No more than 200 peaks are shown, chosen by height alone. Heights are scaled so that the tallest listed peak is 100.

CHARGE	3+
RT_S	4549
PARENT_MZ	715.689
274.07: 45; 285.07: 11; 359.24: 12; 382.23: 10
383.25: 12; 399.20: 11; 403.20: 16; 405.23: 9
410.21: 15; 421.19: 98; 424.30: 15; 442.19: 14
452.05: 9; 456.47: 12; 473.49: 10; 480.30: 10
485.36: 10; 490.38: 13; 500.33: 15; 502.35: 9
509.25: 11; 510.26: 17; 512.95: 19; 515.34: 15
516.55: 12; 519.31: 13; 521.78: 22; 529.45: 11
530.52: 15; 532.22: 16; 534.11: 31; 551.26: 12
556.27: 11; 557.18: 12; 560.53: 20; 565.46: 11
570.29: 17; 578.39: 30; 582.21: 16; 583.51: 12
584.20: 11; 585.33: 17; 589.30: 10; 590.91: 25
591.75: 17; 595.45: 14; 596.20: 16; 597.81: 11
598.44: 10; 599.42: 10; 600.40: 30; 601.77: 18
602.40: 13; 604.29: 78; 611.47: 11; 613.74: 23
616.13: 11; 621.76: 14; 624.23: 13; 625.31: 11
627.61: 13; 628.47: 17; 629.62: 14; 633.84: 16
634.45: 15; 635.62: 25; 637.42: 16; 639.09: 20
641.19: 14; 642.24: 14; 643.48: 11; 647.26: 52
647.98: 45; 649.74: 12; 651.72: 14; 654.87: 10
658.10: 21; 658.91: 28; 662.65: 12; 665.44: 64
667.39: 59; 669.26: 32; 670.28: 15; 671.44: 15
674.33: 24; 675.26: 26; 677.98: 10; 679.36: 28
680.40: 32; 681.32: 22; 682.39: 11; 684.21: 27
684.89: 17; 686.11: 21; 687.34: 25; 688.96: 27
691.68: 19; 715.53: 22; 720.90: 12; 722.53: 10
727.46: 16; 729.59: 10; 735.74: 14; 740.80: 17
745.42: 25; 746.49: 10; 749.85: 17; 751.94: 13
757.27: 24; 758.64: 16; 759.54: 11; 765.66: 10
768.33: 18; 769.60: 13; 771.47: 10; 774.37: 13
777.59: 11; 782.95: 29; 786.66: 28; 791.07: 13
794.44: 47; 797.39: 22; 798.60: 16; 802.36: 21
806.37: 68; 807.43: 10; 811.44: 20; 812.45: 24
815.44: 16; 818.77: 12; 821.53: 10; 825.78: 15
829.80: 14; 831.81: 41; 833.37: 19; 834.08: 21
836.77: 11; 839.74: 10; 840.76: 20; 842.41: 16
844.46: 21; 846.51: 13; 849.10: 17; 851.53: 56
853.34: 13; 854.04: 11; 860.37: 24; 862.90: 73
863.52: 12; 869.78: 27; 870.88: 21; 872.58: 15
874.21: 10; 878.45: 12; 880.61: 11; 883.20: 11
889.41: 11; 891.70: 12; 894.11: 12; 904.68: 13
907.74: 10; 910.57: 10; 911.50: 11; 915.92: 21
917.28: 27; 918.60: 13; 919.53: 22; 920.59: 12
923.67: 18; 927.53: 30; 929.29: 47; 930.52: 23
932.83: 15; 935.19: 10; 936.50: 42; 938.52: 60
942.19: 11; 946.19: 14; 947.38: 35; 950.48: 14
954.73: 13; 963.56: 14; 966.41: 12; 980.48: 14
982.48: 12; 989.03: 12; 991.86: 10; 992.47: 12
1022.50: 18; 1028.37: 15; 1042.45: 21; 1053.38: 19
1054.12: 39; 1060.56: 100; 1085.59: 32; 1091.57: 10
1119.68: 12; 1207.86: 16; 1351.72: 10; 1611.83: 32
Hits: {"IYQGT[-18.0106]EADSIFSGFLIFPSA": "40%", "IYQGTE[-18.0106]ADSIFSGFLIFPSA": "25%", "IYQGTEAD[-18.0106]SIFSGFLIFPSA": "10%", "IYQGTEADS[-18.0106]IFSGFLIFPSA": "5%"}
The peaks do not settle the modification site.
Measured neutral mass: 2144.045 Da
Peak labels, assuming the first: y3 274.07; b3 405.23; y4 421.19; y5 534.11; b11++ 604.29; y6 647.26; b12++ 647.98; b13-H2O++ 667.39; b6 674.33; b7 745.42; b7 isotope 746.49; b14++ 749.85; y7 794.44; b15++ 806.37; y8 851.53; b8 860.37; b16++ 862.90; b17-H2O++ 927.53; b17++ 936.50; y9 938.52; b9 947.38; b10 1060.56; y10 1085.59; b13 1351.72; b15 1611.83

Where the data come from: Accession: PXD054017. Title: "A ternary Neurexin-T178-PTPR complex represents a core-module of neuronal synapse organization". Species listed for the study: Mus musculus and Rattus norvegicus. Recorded for this sample: material: brain membrane fraction; treatment: affinity purification with anti-NRX1-3; method: Orbitrap Elite, CID top10. Digestion protease: trypsin. Fragment tolerance: 0.5 m/z.